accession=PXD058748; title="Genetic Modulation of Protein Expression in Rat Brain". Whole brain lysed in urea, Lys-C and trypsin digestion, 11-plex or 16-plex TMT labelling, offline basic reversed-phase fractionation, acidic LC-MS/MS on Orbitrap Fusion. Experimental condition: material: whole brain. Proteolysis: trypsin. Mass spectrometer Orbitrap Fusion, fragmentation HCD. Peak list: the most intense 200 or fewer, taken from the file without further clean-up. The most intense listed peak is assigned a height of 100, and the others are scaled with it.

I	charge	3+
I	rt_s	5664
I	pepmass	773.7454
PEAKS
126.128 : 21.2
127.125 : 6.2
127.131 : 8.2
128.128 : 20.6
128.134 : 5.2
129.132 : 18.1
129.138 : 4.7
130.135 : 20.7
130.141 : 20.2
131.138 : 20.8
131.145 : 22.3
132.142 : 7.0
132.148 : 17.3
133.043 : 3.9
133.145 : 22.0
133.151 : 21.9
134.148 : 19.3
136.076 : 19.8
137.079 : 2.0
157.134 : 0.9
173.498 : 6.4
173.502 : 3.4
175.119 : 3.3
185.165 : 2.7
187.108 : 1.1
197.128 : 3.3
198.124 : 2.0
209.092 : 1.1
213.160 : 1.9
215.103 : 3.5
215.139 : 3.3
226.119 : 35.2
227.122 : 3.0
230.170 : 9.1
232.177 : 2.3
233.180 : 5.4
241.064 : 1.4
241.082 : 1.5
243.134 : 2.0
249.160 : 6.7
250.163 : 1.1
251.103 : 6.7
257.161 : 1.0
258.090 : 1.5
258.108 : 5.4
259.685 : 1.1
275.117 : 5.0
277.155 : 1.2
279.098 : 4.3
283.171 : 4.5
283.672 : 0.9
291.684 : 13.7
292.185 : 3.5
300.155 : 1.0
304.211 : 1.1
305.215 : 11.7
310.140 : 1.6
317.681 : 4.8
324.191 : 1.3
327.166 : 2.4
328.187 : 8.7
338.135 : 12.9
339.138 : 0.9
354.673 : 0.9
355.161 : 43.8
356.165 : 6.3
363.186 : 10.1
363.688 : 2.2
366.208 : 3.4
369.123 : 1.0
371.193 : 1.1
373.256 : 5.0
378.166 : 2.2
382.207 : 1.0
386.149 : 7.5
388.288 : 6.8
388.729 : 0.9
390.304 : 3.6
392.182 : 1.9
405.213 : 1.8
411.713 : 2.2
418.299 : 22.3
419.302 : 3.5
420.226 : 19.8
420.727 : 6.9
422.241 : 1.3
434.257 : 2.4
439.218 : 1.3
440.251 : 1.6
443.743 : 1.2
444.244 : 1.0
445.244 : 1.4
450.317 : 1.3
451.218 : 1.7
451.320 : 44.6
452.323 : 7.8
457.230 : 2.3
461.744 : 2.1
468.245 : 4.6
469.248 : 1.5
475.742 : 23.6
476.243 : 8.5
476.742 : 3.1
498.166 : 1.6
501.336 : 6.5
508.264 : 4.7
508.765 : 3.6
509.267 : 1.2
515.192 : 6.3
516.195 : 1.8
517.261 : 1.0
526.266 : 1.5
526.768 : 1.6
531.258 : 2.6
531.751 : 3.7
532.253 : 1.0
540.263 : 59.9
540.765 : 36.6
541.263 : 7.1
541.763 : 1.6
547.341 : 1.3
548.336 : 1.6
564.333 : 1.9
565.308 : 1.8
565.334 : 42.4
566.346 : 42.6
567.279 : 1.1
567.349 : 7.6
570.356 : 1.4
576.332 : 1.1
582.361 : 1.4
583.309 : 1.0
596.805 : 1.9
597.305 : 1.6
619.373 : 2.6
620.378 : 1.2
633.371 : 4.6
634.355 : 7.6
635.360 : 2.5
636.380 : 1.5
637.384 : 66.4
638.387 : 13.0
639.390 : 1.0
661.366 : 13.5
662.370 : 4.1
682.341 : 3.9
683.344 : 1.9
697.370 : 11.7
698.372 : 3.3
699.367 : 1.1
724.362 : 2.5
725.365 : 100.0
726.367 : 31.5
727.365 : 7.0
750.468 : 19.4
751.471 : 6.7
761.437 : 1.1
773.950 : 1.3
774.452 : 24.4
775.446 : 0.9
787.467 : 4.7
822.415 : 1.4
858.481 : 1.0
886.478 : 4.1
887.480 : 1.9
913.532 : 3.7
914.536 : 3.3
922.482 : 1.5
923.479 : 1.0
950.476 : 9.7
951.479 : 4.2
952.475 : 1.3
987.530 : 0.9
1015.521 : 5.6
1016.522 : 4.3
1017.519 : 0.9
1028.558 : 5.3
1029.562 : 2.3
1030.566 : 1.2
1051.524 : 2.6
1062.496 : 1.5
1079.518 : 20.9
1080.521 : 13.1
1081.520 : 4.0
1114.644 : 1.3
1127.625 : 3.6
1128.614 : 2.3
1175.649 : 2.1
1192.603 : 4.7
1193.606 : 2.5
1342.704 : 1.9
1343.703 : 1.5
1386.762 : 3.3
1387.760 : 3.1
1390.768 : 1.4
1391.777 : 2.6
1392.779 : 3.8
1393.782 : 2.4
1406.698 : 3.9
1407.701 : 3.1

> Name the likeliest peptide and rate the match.
(tmtpro)-LM(ox)C(cam)PQEIVDYIADK(tmtpro), 0.99

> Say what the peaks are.
- 725.365: b3
- 637.384: y3
- 451.320: y1
- 355.161: int PQE
- 566.346: y2
- 565.334: b2
- 226.119: int PQ
- 726.367: b3 13C
- 131.145: reporter
- 418.299: b1
- 133.145: reporter
- 133.151: reporter
- 126.128: reporter
- 1079.518: b6
- 131.138: reporter
- 130.135: reporter
- 128.128: reporter
- 130.141: reporter
- 136.076: Y immonium
- 750.468: y4
- 134.148: reporter
- 129.132: reporter
- 132.148: reporter
- 661.366: b3-CH4SO
- 1080.521: b6 13C
- 638.387: y3 13C
- 305.215: whole tag
- 697.370: a3
- 950.476: b5
- 328.187: int IVD
- 127.131: reporter
- 452.323: y1 13C
- 567.349: y2 13C
- 386.149: int C(cam)PQ
- 132.142: reporter
- 727.365: b3 13C2
- 251.103: int DY-CO
- 249.160: int YI-CO
- 751.471: y4 13C
- 501.336: b2-CH4SO
- 356.165: int PQE 13C
- 515.192: int C(cam)PQE
- 127.125: reporter
- 1015.521: b6-CH4SO
- 258.108: int QE
- 1028.558: y6
- 128.134: reporter
- 1192.603: b7
- 129.138: reporter
- 468.245: int PQEI
- 279.098: int DY
- 1016.522: b6-CH4SO 13C
- 951.479: b5 13C
- 662.370: b3-CH4SO 13C
- 886.478: b5-CH4SO
- 1081.520: b6 13C2
- 682.341: int PQEIVD
- 1406.698: b9
- 133.043: C(cam) immonium
- 913.532: y5
- 1127.625: y7
- 390.304: a1
- 215.103: int VD
- 419.302: b1 13C
- 698.372: a3 13C
- 914.536: y5 13C
- 215.139: int EI-CO
- 1407.701: b9 13C
- 227.122: int PQ 13C
- 185.165: int IV-CO
- 1051.524: a6
- 619.373: y3-H2O
- 1193.606: b7 13C
- 457.230: int EIVD
- 1029.562: y6 13C
- 378.166: int VDY
- 137.079: Y immonium 13C
- 198.124: int PQ-CO
- 243.134: int EI
- 1342.704: b9-CH4SO
- 213.160: int IV
- 887.480: b5-CH4SO 13C
- 392.182: int DYI
- 683.344: int PQEIVD 13C
- 516.195: int C(cam)PQE 13C
- 548.336: y2-H2O
- 1343.703: b9-CH4SO 13C
- 1062.496: b6-NH3
- 922.482: a5
- 258.090: int C(cam)P
- 469.248: int PQEI 13C
- 822.415: b4
- 952.475: b5 13C2
- 620.378: y3-H2O 13C
- 1030.566: y6 13C2
- 277.155: int YI
- 187.108: int VD-CO
- 250.163: int YI-CO 13C
- 371.193: int QEI
- 300.155: int IAD
- 639.390: y3 13C2
- 923.479: a5 13C
- 1017.519: b6-CH4SO 13C2

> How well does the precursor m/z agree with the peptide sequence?
From the calculated m/z, 773.7455, an error of -0.2 ppm follows.

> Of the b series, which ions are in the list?
b1, b2, b3, b4, b5, b6, b7 and b9.

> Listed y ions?
y1, y2, y3, y4, y5, y6 and y7.